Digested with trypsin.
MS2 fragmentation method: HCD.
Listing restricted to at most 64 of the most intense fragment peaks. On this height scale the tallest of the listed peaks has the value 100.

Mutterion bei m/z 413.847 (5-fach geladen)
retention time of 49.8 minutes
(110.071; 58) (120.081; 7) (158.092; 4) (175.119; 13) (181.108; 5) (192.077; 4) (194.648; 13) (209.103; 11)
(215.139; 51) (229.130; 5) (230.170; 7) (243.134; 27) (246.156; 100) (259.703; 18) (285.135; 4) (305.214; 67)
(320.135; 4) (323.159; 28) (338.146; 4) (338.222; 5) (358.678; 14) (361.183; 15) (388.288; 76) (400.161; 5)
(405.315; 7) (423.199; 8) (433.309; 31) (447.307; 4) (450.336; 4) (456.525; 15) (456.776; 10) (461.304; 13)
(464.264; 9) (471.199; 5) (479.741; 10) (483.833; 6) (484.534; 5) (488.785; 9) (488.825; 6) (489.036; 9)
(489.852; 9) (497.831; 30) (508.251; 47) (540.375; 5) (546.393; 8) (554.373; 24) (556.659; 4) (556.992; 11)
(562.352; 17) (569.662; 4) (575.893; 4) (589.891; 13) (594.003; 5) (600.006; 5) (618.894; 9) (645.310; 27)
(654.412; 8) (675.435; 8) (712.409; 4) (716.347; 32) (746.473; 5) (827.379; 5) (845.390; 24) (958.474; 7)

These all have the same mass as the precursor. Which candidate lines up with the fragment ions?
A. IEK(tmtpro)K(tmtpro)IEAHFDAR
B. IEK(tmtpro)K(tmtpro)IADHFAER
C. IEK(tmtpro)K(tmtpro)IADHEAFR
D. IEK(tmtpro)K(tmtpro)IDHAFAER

(A)
Totals of matched b and y ions: 17 for A, 10 for B, 10 for C and 10 for D.

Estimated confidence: confident
Fragment assignments: {"110.07": "immonium H", "120.08": "immonium F", "158.09": "y1-NH3+", "175.12": "y1+", "181.11": "int AH-CO", "209.10": "int AH", "215.14": "a2+", "229.13": "y2-NH3+", "243.13": "b2+", "246.16": "y2+", "285.14": "int HF", "305.21": "intact tag", "320.14": "int EAH-H2O", "323.16": "y5++", "338.15": "int EAH", "338.22": "b3++", "358.68": "y6++", "361.18": "y3+", "400.16": "int HFD", "423.20": "y7++", "464.26": "y9+++", "471.20": "int AHFD", "479.74": "y8++", "508.25": "y4+", "546.39": "int K(tmtpro)I", "554.37": "b4++", "562.35": "int EK(tmtpro)", "645.31": "y5+", "675.44": "b3+", "716.35": "y6+", "746.47": "int K(tmtpro)IEA", "827.38": "y7-H2O+", "845.39": "y7+", "958.47": "y8+"}